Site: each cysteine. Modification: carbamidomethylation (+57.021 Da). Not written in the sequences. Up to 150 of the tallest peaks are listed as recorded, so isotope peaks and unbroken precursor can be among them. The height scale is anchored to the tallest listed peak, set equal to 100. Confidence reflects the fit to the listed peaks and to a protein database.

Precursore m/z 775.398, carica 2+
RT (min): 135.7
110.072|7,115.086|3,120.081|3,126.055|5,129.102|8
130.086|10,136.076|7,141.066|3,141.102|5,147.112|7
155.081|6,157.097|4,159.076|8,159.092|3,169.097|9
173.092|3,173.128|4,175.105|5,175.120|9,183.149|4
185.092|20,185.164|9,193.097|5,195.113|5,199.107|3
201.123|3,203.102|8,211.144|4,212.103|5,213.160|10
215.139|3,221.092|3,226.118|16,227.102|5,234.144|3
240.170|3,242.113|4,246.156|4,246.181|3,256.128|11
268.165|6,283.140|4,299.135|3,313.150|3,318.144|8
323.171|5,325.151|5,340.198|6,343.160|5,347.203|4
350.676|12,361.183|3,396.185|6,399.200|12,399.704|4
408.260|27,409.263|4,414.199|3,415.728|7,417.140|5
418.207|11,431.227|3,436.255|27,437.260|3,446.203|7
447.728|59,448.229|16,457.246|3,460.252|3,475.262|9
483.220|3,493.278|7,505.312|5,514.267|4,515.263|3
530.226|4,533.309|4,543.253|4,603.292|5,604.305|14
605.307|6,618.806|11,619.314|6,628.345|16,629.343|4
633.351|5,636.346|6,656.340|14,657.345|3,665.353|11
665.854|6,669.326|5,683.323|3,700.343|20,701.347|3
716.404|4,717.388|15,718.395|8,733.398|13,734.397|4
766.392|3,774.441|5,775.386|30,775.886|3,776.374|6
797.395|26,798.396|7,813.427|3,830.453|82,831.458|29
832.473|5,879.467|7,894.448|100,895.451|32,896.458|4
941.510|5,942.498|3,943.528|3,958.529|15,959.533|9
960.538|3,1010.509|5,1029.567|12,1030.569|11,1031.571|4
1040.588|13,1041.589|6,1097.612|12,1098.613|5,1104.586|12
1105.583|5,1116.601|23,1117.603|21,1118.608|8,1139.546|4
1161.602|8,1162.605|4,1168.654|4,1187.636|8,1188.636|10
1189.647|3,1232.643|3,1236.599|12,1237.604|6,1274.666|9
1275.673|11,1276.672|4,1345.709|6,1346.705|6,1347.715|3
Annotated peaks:
175.120 → y1 +R
603.292 → y5
700.343 → y6 +P
797.395 → y7 +P
399.200 → y7^2+
894.448 → y8 +P
447.728 → y8^2+
1104.586 → y10 +PL
1161.602 → y11 +G
1232.643 → y12 +A
665.353 → y13^2+ +P
221.092 → b2 +GY
318.144 → b3 +P
446.203 → b5 +AG
543.253 → b6 +P
656.340 → b7 +L
636.346 → y6-64
683.323 → y6-17
733.398 → y7-64
830.453 → y8-64
415.728 → y8-64^2+
943.528 → y9-64
1040.588 → y10-64
1097.612 → y11-64
633.351 → y13-64^2+
193.097 → a2
418.207 → a5
515.263 → a6
628.345 → a7
766.392 → prec-18^2+
226.118 → int PAG
268.165 → int GPL
323.171 → int PAGP
436.255 → int PAGPL
533.309 → int PAGPLP
136.076 → Y immonium
399.704 → y7^2+ M+1
437.260 → int PAGPL M+1
448.229 → y8^2+ M+1
629.343 → a7 M+1
657.345 → b7 M+1
665.854 → y13^2+ M+1
701.347 → y6 M+1
734.397 → y7-64 M+1
798.396 → y7 M+1
831.458 → y8-64 M+1
895.451 → y8 M+1
896.458 → y8 M+2
1041.589 → y10-64 M+1
1098.613 → y11-64 M+1
1105.583 → y10 M+1
1162.605 → y11 M+1
What it could be:
- GYPAGPLPPPPPM[+15.9949]SR (secure)
Modifications: oxidation on M13
Formula: C71H108N18O19S
Explained intensity: 51%
Cleavages seen: 10 of 14
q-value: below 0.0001
Protein match: RNA binding motif protein 4.2 (rbm4.2, Q803F7)
Measured neutral mass: 1548.781 Da
Stretches of unproven order: G1-Y2, P11-S14

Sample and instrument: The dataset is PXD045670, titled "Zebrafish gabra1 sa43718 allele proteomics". Sample organism: Danio rerio. Proteomics of whole brain homogenates from zebrafish larvae carrying the gabra1 sa43718 nonsense allele compared with wildtype siblings. Pools of nine brains per genotype with two biological replicates were analysed to find proteins with abnormal expression after loss of gabra1 function. Sample conditions: material: whole brain homogenate. The digest was prepared with trypsin. What were the spectra measured on? Q Exactive.